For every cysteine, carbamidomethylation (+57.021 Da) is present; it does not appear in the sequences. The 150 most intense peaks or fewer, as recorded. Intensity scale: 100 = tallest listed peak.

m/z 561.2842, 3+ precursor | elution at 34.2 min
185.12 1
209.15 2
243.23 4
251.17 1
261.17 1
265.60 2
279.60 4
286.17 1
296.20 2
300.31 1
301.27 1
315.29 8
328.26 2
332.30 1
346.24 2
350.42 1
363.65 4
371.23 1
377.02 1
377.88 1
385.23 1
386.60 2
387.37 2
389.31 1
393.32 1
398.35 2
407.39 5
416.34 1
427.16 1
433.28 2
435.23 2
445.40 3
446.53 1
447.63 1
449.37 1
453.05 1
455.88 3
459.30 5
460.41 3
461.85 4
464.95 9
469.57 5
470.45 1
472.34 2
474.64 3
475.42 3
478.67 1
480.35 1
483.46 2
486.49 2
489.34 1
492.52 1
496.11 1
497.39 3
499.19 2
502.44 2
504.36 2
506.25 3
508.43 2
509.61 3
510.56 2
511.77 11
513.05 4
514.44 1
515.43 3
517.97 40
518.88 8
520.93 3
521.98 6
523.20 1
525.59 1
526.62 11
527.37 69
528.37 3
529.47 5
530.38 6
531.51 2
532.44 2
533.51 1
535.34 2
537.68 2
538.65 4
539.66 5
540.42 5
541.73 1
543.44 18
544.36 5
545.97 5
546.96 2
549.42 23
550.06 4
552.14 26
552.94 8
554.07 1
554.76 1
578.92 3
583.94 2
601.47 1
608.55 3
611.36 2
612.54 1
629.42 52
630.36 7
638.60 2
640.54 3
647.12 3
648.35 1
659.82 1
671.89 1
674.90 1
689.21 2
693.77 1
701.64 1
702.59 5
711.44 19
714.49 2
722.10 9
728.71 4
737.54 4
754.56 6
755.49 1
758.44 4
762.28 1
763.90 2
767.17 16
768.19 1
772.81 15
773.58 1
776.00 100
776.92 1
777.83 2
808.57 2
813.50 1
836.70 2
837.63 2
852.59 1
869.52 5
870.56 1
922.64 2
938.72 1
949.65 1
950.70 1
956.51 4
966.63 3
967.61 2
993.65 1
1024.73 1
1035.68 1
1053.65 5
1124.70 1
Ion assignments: [(526.62, "y4"), (640.54, "y5 +N"), (754.56, "y6 +N"), (869.52, "y7 +D"), (956.51, "y8 +S"), (1053.65, "y9 +P"), (527.37, "y9^2"), (459.30, "b4"), (629.42, "b6 +VA"), (315.29, "b6^2"), (407.39, "b8^2 +PS"), (464.95, "b9^2 +D"), (521.98, "b10^2 +N"), (578.92, "b11^2 +N"), (647.12, "b12^2 +K[Label:13C(6)15N(2)]"), (711.44, "b13^2 +E"), (776.00, "b14^2 +E"), (517.97, "b14^3"), (508.43, "y4-H2O"), (328.26, "b3-H2O"), (767.17, "b14-H2O^2"), (630.36, "b6 iso1"), (755.49, "y6 iso1"), (870.56, "y7 iso1")]
Call: AHHIVAPSDNNK[Label:13C(6)15N(2)]EEL
Reliability: 99%
PTMs: a heavy SILAC label on K12
Molecular formula: C65[13C]6H112N20[15N]2O25
Calculated monoisotopic mass: 1680.8311 Da
Explained intensity: 51%
Source protein: Thymidine kinase (tdk, P65230)
Location: 185-199
Protein's organism: Staphylococcus aureus
Measured neutral mass: 1680.831 Da
Order taken from the database: A1-I4, V5-A6

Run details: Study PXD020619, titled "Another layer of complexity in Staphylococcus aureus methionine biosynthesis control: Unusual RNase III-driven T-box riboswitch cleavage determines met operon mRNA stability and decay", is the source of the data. Taxon: Staphylococcus aureus subsp. aureus str. Newman. Digestion was done with trypsin. Fragmentation | CID. Fragments were measured at unit resolution, so match them within 0.5 m/z.